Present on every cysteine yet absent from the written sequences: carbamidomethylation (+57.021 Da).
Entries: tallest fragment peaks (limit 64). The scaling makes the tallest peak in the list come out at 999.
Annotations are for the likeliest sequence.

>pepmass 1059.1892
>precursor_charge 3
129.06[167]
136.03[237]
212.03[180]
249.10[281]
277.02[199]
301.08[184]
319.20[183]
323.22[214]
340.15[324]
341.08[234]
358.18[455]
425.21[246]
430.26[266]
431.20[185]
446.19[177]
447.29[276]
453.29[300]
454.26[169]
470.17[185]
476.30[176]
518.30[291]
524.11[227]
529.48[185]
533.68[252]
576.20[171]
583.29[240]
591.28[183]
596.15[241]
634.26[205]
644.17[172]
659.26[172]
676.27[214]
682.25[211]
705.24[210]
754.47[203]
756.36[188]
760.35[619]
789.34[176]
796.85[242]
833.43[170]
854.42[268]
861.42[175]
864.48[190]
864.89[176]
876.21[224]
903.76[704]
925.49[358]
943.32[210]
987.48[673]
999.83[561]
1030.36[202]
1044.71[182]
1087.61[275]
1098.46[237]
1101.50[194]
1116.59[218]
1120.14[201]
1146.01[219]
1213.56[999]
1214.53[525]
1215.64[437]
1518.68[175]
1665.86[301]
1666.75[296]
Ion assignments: 447.29 y3 +HYK; 518.30 y4 +A; 760.35 y7 +GGQ; 987.48 y9 +NI; 1116.59 y10 +E; 1213.56 y11 +P; 1665.86 y16; 833.43 y16++; 277.02 b2 +YL; 861.42 b15++; 925.49 b17++ +AG; 1030.36 b19++ +LP; 129.06 y1-H2O; 430.26 y3-NH3; 1098.46 y10-H2O; 249.10 a2; 676.27 b6-H2O or y19+++; 136.03 immonium Y; 1214.53 y11 13C; 1666.75 y16 13C
Likeliest peptide: YLSENSPFIVSCIPNAGLPENIGGQAHYK (confidence 0.90)
Modifications: only the fixed ones | Calculated mass: 3174.5444 Da | Precursor mass error: +0.4 ppm | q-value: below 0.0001 | Protein: Methionine synthase (Tery_1073, Q116Y2) | Position in protein: 242-270 | Measured neutral mass: 3174.546 Da

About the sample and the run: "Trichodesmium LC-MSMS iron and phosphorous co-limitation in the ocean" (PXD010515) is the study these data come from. Organism: Trichodesmium erythraeum IMS101. Sample conditions: strain: IMS101. Proteins were subjected to digestion with trypsin. Spectra were acquired on Orbitrap Fusion. Low-resolution MS/MS; allow 0.5 m/z on fragment masses.